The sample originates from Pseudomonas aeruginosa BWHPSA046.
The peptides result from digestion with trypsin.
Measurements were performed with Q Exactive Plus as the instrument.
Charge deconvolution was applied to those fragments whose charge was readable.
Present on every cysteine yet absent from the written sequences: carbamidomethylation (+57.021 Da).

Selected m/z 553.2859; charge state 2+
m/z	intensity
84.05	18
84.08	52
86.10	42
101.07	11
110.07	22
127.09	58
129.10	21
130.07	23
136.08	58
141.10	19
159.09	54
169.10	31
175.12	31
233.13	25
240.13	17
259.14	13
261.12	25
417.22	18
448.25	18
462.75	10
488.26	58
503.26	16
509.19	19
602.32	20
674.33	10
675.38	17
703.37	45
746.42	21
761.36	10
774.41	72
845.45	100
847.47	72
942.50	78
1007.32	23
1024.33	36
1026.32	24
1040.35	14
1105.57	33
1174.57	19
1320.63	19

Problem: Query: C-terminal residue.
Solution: Arginine, symbol R.

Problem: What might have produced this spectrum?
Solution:
1. YPAATVEQAR, 99%

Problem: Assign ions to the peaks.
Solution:
* 84.05 = imm. E-H2O
* 101.07 = imm. Q
* 136.08 = imm. Y
* 175.12 = y1
* 233.13 = a2
* 240.13 = internal-PAA
* 261.12 = b2
* 462.75 = y9-H2O^2
* 503.26 = y4
* 602.32 = y5
* 703.37 = y6
* 774.41 = y7
* 845.45 = y8
* 942.50 = y9
* 1105.57 = precursor

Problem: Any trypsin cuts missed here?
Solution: The peptide contains none.

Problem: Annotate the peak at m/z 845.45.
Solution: The annotation at m/z 845.45 is y8, which stands for the last 8 residues (AATVEQAR), charge 1+.

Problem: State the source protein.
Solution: Nicotinate phosphoribosyltransferase 2 (pncB2, Q9HW26), residues 140 to 149.

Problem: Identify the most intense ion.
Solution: That's y8 at m/z 845.45, in other words the last 8 residues (AATVEQAR), charge 1+.